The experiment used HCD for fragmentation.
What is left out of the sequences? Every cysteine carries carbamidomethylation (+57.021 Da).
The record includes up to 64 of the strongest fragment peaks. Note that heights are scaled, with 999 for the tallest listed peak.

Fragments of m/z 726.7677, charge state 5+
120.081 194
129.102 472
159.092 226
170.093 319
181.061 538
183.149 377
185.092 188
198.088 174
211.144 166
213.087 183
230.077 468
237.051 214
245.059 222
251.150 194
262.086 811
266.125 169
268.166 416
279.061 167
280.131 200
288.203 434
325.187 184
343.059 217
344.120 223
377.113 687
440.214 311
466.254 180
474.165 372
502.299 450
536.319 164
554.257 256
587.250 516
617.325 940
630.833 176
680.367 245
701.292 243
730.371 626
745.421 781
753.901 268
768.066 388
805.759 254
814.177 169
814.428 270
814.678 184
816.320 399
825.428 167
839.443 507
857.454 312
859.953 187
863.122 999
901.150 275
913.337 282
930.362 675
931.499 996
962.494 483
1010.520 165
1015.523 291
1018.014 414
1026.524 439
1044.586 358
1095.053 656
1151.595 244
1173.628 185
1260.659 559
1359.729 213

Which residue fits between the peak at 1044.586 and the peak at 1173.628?
The separation is 129.042, consistent with glutamate (E) at residue mass 129.043.

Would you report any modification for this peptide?
Yes. The peptide carries the following: oxidation on M2.

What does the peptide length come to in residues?
It contains 31 residues.

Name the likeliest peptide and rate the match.
NM(ox)DPLNDNIATLLHQSSDKFVSELWKDVDRI
Confidence: almost certain, 99%

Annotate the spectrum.
120.081 -> immonium F, 159.092 -> immonium W, 183.149 -> internal PL-CO, 185.092 -> internal DP-CO, 198.088 -> b2-CH4SO, 211.144 -> internal PL, 213.087 -> internal DP, 230.077 -> internal ND, 245.059 -> b2-NH3, 251.150 -> internal LH, 262.086 -> b2, 266.125 -> internal HQ, 288.203 -> y2, 325.187 -> internal PLN, 344.120 -> internal NDN, 377.113 -> b3, 440.214 -> internal DPLN, 466.254 -> y7++, 474.165 -> b4, 502.299 -> y4, 554.257 -> internal PLNDN, 587.250 -> b5, 617.325 -> y5, 630.833 -> y10++, 680.367 -> y11++, 701.292 -> b6, 730.371 -> y18+++, 745.421 -> y6, 753.901 -> y12++, 768.066 -> y19+++, 805.759 -> y20+++, 816.320 -> b7, 839.443 -> y21+++, 863.122 -> y22+++, 913.337 -> b8-NH3, 930.362 -> b8, 931.499 -> y7, 962.494 -> y16++, 1018.014 -> y17-NH3++, 1026.524 -> y17++, 1044.586 -> y8, 1095.053 -> y18++, 1151.595 -> y19++, 1173.628 -> y9, 1260.659 -> y10, 1359.729 -> y11

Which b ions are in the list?
b2, b3, b4, b5, b6, b7 and b8.

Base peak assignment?
m/z 863.122, ion y22+++, the last 22 residues (ATLLHQSSDKFVSELWKDVDRI), charge 3+.